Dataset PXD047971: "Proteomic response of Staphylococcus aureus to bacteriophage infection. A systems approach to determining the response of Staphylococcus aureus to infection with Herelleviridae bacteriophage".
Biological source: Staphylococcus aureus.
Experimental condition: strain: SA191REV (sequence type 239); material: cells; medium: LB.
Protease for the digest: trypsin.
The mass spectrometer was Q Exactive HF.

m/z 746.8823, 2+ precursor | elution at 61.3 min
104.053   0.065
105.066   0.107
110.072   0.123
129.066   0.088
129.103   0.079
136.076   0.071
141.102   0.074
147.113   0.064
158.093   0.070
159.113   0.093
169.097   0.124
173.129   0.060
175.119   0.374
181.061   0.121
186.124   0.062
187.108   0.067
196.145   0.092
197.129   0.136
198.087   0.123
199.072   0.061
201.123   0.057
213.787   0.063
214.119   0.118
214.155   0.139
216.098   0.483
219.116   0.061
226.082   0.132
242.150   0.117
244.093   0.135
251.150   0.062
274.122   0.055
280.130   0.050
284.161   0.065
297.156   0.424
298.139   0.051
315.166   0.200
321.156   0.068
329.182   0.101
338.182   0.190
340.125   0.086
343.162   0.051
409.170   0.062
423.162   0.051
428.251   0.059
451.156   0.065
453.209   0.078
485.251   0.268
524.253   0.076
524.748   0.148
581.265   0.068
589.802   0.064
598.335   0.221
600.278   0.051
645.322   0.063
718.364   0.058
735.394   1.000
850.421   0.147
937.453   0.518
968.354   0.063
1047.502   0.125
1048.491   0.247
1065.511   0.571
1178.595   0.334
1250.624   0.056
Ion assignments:
* 175.119 = y1
* 338.182 = y2
* 485.251 = y3
* 598.335 = y4
* 735.394 = y5
* 850.421 = y6
* 937.453 = y7
* 1065.511 = y8
* 1178.595 = y9
* 589.802 = y9^2
* 187.108 = b2
* 315.166 = b3
* 428.251 = b4
* 158.093 = y1-NH3
* 321.156 = y2-NH3
* 718.364 = y5-NH3
* 1047.502 = y8-H2O
* 1048.491 = y8-NH3
* 524.253 = y8-H2O^2
* 524.748 = y8-NH3^2
* 645.322 = y10-NH3^2
* 169.097 = b2-H2O
* 297.156 = b3-H2O
* 298.139 = b3-NH3
* 159.113 = a2
* 198.087 = int. SQ-H2O
* 214.155 = int. QI-CO
* 216.098 = int. SQ
* 242.150 = int. QI
* 251.150 = int. HL
* 329.182 = int. SQI
* 340.125 = int. SDH
* 453.209 = int. SDHL
* 110.072 = imm(H)
* 136.076 = imm(Y)
Leading candidate: VSQIQSDHLFYR (99%)
PTMs: none
Formula: C67H101N19O20
Calculated mass: 1491.7470 Da
Error: +2.0 ppm
Share of listed intensity explained: 76%
Bonds covered: 10 of 11
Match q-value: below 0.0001
From protein: Phosphoribosylamine--glycine ligase (purD, P65895)
Protein positions: 393-404
Organism: Staphylococcus aureus